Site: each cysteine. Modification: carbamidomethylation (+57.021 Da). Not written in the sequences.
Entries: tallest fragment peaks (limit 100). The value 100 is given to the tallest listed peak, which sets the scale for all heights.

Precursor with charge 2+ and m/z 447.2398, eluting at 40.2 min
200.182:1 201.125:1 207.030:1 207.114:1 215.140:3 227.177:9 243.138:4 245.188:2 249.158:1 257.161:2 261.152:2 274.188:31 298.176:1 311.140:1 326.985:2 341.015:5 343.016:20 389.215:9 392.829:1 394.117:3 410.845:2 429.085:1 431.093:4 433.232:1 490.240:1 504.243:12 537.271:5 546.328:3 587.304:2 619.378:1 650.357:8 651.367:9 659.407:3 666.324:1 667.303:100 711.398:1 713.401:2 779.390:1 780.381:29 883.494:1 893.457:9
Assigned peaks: 274.188 is y2 | 389.215 is y3 | 504.243 is y4 | 667.303 is y5 | 227.177 is b2 | 257.161 is y2-NH3
Putative IDs:
  LLYDDVR [99%]
Mods: none; Elemental formula: C40H64N10O13; Calculated mass: 892.4654 Da; Backbone bonds with an ion: 4 of 6; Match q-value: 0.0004; Precursor neutral mass: 892.465 Da

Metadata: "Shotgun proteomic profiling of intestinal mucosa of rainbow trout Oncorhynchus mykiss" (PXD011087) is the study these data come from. The sample material stems from Oncorhynchus mykiss. Posterior intestinal mucosa scraped, pooled from 3 fish, lysed in urea/thiourea/CHAPS buffer, FASP digestion with trypsin/Lys-C, iRT peptides spiked; microflow C18 LC on TripleTOF 5600+, information-dependent acquisition (Top-40) for library, SWATH for quantification. The sample was digested using trypsin. Data were collected on TripleTOF 5600.